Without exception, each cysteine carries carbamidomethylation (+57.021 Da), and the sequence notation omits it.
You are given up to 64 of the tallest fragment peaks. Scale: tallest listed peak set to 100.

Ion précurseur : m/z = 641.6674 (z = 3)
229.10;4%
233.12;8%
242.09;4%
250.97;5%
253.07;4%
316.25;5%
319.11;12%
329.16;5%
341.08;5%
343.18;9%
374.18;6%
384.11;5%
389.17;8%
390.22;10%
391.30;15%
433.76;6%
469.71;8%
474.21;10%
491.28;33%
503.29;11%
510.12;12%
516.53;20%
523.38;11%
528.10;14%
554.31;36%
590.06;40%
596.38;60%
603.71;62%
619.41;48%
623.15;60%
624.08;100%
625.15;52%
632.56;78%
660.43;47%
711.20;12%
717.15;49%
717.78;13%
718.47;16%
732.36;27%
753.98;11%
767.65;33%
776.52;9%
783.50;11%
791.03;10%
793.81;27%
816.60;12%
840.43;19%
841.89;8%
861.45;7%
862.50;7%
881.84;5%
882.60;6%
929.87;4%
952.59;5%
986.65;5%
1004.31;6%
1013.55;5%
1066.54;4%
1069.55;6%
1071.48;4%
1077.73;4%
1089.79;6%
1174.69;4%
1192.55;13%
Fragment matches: y3 319.11 | b3 343.18 | y4 390.22 | y5-NH3 474.21 | y5 491.28 | b9²⁺ 554.31 | y11²⁺ 596.38 | b10²⁺ 603.71 | b5 619.41 | b11²⁺ 660.43 | b12²⁺ 717.15 | y13²⁺ 717.78 | b6 732.36 | b13²⁺ 767.65 | y14²⁺ 791.03 | y8 816.60 | y11-NH3 1174.69
Ranking:
#1 RDAM[+15.9949]ELPDYVLLTATAK (99%)
Formula: C84H139N21O28S | Theoretical neutral mass: 1921.9819 Da | Bonds covered: 10 of 16 | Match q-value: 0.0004 | Protein match: Liprin-beta-1 (PPFIBP1, Q86W92) | Protein positions: 883-899 | Taxon: Homo sapiens | Residues the ladder does not order: R1-A3, P7-Y9, T15-K17

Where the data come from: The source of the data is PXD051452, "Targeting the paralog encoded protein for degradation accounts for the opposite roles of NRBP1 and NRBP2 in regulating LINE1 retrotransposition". This one is from Homo sapiens. Sample conditions: strain: MCF-7; material: cells; extract: immunoprecipitate, in-gel trypsin digest. Peptides were generated by digestion with trypsin. Low-resolution MS/MS; allow 0.5 m/z on fragment masses.